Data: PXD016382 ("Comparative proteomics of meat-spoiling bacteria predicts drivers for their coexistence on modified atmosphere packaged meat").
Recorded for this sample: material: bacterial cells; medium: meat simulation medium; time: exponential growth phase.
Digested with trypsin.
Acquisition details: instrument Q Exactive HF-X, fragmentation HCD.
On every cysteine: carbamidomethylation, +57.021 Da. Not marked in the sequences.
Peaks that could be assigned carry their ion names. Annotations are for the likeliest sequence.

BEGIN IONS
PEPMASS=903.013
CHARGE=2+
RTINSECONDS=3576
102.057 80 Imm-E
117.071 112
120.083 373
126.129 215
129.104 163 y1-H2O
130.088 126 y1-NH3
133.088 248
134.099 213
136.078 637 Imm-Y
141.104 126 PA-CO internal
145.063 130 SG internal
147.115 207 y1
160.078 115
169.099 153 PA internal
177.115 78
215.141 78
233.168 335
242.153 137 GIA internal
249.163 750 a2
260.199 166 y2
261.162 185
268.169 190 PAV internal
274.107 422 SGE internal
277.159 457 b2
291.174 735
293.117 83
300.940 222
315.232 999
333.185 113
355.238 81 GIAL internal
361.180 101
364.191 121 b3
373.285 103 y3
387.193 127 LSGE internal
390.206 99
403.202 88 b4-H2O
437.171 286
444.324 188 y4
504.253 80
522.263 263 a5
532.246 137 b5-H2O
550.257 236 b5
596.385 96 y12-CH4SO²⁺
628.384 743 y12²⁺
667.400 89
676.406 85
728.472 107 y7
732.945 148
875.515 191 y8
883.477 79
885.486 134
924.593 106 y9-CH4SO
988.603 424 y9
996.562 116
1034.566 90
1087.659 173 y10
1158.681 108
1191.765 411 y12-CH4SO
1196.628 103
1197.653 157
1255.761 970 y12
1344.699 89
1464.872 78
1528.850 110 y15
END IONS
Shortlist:
1) YLSGEPAVLM(+15.99)NGIALLK, probability 99%
Chemical formula: C82H137N19O24S
Calculated mass: 1803.9805 Da
From protein: Pitrilysin family protein (RAK27_06505, A0AAW9K1V1)
Protein positions: 96-112
Taxon: Carnobacterium maltaromaticum
Measured neutral mass: 1804.011 Da
Order not shown by the fragments: Y1-L2, G4-E5, P6-A7, N11-I13